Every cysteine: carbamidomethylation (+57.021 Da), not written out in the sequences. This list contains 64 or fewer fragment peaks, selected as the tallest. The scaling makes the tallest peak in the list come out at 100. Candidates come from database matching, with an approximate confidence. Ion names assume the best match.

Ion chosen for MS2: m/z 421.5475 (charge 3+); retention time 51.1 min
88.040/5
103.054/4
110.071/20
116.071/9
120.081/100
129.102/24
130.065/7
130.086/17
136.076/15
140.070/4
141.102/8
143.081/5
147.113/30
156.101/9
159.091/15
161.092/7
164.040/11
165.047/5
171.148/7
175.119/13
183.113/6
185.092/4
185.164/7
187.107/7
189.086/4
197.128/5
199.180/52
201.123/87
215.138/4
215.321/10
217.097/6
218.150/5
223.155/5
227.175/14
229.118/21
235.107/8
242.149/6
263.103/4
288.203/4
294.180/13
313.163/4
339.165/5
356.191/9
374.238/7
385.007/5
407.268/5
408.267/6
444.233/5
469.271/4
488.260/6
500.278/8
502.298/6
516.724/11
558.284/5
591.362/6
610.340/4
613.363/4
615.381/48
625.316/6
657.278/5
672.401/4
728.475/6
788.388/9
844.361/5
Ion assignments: 147.113 is y1 +K | 294.180 is y2 +F | 488.260 is y4 +GH | 625.316 is y5 +H | 313.163 is y5++ | 788.388 is y6 +Y | 444.233 is y7++ +V | 558.284 is y9++ +DL | 263.103 is b2 +FD | 129.102 is y1-H2O | 130.086 is y1-NH3 | 235.107 is a2 | 88.040 is immonium D | 110.071 is immonium H | 120.081 is immonium F | 136.076 is immonium Y
Top candidate: FDLVYHGHFK
Match probability: 99%
Other candidates: none found
PTMs: none | Molecular formula: C62H83N15O14 | Monoisotopic mass: 1261.6244 Da | Share of listed intensity explained: 35% | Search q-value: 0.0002

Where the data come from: The protease used was trypsin. The mass spectrometer used was Q Exactive HF-X, with HCD as the fragmentation method.